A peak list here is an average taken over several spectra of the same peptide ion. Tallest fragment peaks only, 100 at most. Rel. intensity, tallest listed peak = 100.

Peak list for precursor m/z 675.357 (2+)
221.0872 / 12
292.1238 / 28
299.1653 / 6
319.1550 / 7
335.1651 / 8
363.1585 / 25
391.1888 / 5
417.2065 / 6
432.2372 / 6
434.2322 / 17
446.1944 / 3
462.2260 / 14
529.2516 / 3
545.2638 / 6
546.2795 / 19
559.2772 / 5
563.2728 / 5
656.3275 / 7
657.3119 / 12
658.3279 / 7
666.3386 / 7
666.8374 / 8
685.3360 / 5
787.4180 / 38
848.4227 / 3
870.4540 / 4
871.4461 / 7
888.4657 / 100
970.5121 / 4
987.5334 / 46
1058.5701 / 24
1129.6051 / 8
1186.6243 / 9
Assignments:
319.1550 → y_3
432.2372 → y_4
546.2795 → y_5
787.4180 → y_7
888.4657 → y_8
987.5334 → y_9
1058.5701 → y_10
1129.6051 → y_11
1186.6243 → y_12
221.0872 → b_2
292.1238 → b_3
363.1585 → b_4
462.2260 → b_5
563.2728 → b_6
529.2516 → y_5-NH3
656.3275 → y_6-H2O
657.3119 → y_6-NH3
870.4540 → y_8-H2O
871.4461 → y_8-NH3
970.5121 → y_9-NH3
545.2638 → b_6-H2O
335.1651 → a_4
434.2322 → a_5
666.3386 → p-H2O++
666.8374 → p-NH3++
299.1653 → internal GAAV
Match: YGAAVTLQNLDGK
ID confidence: 99%
Modified residues: none
Calculated monoisotopic mass: 1348.6987 Da
Bond coverage: 9 of 12
Order not shown by the fragments: L7-Q8, D11-K13

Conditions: The sample under study is from Zea mays. Dissociation method: CID.